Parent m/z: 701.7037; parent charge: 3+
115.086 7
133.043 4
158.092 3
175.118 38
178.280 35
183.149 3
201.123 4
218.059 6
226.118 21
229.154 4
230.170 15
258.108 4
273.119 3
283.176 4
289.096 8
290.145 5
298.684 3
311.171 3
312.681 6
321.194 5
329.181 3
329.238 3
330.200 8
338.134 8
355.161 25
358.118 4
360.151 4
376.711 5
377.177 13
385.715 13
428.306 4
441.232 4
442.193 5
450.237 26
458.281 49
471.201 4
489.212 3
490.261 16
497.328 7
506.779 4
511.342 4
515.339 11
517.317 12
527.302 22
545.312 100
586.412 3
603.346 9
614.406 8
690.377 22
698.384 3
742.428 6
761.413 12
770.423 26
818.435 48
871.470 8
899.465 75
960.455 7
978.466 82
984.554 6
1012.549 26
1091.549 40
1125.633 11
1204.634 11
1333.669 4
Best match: [TMT6plex]-K[Succinyl]SPQELLC[Carbamidomethyl]GASLISDR
ID confidence: probable, 90%
Modifications: a TMT 6/10/11-plex tag on the N-terminus, succinylation on K1 and carbamidomethylation on C8
Calculated monoisotopic mass: 2102.0881 Da
Explained intensity: 86%
Measured neutral mass: 2102.089 Da
Marked peaks:
* 175.118 = y1+
* 290.145 = y2+
* 377.177 = y3+
* 490.261 = y4+
* 603.346 = y5+
* 690.377 = y6+
* 761.413 = y7+
* 818.435 = y8+
* 978.466 = y9+
* 1091.549 = y10+
* 1204.634 = y11+
* 1333.669 = y12+
* 458.281 = b1+
* 545.312 = b2+
* 770.423 = b4+
* 385.715 = b4++
* 899.465 = b5+
* 450.237 = b5++
* 1012.549 = b6+
* 506.779 = b6++
* 1125.633 = b7+
* 158.092 = y1-NH3+
* 273.119 = y2-NH3+
* 360.151 = y3-NH3+
* 960.455 = y9-H2O+
* 527.302 = b2-H2O+
* 312.681 = b3-H2O++
* 376.711 = b4-H2O++
* 441.232 = b5-H2O++
* 517.317 = a2+
* 742.428 = a4+
* 871.470 = a5+
* 984.554 = a6+
* 201.123 = internal-SL
* 218.059 = internal-C[Carbamidomethyl]G
* 226.118 = internal-PQ
* 258.108 = internal-QE
* 289.096 = internal-C[Carbamidomethyl]GA
* 329.181 = internal-GASL
* 355.161 = internal-PQE
* 442.193 = internal-SPQE
* 133.043 = imm(C(cam))
* 230.170 = intact tag

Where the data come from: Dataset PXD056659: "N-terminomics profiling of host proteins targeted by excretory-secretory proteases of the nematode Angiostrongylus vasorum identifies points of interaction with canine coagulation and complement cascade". Organisms in this study: Canis lupus familiaris and Angiostrongylus vasorum. The sample: material: serum; health: healthy; tmt channels: Angiostrongylus vasorum ESP-treated and PBS control, 5 dogs each; extract: post-polymer N-terminal peptides (TAILS). Peptides were generated by digestion with trypsin. Which instrument and fragmentation? Orbitrap Fusion Lumos and HCD.